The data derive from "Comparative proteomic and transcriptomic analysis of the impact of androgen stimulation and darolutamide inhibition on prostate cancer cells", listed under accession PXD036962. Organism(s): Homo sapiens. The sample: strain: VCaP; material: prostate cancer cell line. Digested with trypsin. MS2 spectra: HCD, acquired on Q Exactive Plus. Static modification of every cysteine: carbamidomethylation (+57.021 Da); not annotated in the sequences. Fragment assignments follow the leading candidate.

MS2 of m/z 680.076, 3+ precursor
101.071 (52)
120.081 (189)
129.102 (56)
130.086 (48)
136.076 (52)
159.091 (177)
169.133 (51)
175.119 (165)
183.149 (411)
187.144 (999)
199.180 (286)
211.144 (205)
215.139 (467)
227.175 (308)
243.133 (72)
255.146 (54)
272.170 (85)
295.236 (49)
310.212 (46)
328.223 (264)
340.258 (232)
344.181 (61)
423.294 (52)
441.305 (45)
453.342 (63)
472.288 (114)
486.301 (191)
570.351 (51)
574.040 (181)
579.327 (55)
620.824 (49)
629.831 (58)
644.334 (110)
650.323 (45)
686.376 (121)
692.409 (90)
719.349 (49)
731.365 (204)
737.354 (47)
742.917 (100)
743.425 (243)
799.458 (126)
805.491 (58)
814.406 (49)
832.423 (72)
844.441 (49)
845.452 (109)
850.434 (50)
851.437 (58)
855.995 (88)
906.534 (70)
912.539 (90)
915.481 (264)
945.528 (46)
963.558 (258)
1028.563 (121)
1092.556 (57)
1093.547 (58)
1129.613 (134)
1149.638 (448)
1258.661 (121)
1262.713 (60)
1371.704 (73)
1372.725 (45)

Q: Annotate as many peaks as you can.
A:
175.119: y1
187.144: a2
199.180: internal-IL-CO
215.139: b2
227.175: internal-IL
243.133: internal-LE
310.212: b3-H2O
328.223: b3
340.258: internal-ILL
344.181: internal-LET
423.294: b4-H2O
441.305: b4
453.342: internal-ILLL
486.301: y4
620.824: y11-H2O^2
629.831: y11^2
686.376: y12^2
742.917: y13^2
799.458: y14^2
855.995: y15^2
912.539: y16^2
915.481: y8
1028.563: y9
1129.613: y10
1258.661: y11

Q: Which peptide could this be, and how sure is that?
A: TILLLLLETLGDKEPTIR
Chance of being right: 99%
Not ruled out: -
Likely interfering peptide: DGHNLISLLEVLSGDSLPR (3+), giving y2 272.170, y4 472.288, y6 644.334, b6 650.323, y7 731.365, b7 737.354, b8 850.434